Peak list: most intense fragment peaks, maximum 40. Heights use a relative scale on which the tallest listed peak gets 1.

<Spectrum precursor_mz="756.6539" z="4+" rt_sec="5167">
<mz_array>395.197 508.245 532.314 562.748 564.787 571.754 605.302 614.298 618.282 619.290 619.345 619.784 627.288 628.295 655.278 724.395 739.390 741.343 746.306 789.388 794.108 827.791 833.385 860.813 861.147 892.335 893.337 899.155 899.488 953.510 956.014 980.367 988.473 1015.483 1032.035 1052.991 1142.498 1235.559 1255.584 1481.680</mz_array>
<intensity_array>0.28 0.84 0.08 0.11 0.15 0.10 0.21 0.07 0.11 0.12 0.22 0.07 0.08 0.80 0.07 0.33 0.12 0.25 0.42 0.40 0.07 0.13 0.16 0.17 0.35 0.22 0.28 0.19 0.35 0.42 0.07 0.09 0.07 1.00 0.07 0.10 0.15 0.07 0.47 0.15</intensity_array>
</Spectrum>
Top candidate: AVVGDGFNTIRTGRANPAILDKITVDYF - 0.90
Modified residues: none | Chemical formula: C136H215N37O41 | Explained intensity: 19% | Cleavages seen: 6 of 27 | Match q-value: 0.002 | Protein: Ribosome-recycling factor, chloroplastic (CHLRE_03g156050v5, A0A2K3DW10) | Protein positions: 106-133 | Organism: Chlamydomonas reinhardtii | Observed mass: 3022.586 Da
Annotation: 953.510: b27+++, 899.488: b26+++ 13C, 861.147: b25+++ 13C, 899.155: b26+++, 860.813: b25+++, 827.791: b24+++, 794.108: b23+++, 956.014: b19++

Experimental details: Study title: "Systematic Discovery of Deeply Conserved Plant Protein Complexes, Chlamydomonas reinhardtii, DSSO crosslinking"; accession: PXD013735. Sample organism: Chlamydomonas reinhardtii. Recorded for this sample: run type: fraction series; strain: UTEX 90; material: whole-cell native extract; treatment: DSSO crosslinking (0.5 mM, 1 hour); extract: size exclusion chromatography fraction of native extract; fraction: SEC fraction 16. Cleavage enzyme: chymotrypsin. Run on Orbitrap Fusion Lumos, fragmented with CID.